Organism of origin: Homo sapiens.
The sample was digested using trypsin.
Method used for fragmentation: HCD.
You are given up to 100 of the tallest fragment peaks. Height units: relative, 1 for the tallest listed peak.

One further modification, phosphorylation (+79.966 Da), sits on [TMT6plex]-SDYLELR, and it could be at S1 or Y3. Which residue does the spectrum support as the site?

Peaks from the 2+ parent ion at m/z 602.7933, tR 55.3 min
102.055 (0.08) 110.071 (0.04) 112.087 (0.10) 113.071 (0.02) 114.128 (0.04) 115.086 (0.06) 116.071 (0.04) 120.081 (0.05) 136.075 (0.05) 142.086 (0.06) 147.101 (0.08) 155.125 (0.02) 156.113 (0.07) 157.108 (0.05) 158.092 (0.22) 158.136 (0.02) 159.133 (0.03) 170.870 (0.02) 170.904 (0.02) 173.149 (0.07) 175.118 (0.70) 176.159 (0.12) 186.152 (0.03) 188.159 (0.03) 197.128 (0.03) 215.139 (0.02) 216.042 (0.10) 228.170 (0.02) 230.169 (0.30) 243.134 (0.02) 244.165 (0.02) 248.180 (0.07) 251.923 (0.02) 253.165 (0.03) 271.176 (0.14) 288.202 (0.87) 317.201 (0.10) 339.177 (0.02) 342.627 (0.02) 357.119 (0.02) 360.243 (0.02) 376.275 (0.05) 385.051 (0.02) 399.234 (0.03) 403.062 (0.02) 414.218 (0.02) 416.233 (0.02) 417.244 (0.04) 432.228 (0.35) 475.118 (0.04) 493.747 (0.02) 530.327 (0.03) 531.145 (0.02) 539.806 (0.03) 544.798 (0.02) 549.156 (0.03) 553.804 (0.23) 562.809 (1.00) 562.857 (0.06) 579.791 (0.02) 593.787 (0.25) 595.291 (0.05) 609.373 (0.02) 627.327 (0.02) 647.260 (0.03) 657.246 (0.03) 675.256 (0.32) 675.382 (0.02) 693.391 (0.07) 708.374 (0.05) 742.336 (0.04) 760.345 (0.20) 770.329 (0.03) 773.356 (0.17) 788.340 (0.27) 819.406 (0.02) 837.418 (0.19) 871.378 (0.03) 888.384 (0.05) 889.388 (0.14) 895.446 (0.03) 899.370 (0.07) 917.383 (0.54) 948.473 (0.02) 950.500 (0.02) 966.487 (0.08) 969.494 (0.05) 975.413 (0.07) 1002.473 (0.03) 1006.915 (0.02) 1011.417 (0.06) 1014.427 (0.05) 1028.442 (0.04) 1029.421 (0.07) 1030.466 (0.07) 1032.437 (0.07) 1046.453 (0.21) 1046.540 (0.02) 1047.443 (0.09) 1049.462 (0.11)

[TMT6plex]-SDY[Phospho]LELR, modified at Y3. The assignment to Y3 agrees with b1 at 317.201, b2 at 432.228 and y5 at 773.356, while the assignment to S1 does not.

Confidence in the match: very high, 99%
Fragment annotation:
m/z 102.055: imm E
m/z 112.087: imm R-NH3
m/z 136.075: imm Y
m/z 157.108: y1-H2O
m/z 158.092: y1-NH3
m/z 175.118: y1
m/z 215.139: int. LE-CO
m/z 216.042: imm Y(ph)
m/z 230.169: intact tag
m/z 243.134: int. LE
m/z 271.176: y2-NH3
m/z 288.202: y2
m/z 317.201: b1
m/z 357.119: int. Y[Phospho]L
m/z 399.234: y3-H2O
m/z 414.218: b2-H2O
m/z 417.244: y3
m/z 432.228: b2
m/z 530.327: y4
m/z 553.804: precursor-H3PO4++
m/z 593.787: precursor-H2O++
m/z 647.260: a3
m/z 657.246: b3-H2O
m/z 675.256: b3
m/z 760.345: a4
m/z 770.329: b4-H2O
m/z 773.356: y5
m/z 788.340: b4
m/z 888.384: y6
m/z 889.388: a5
m/z 899.370: b5-H2O
m/z 917.383: b5
m/z 1002.473: a6
m/z 1030.466: b6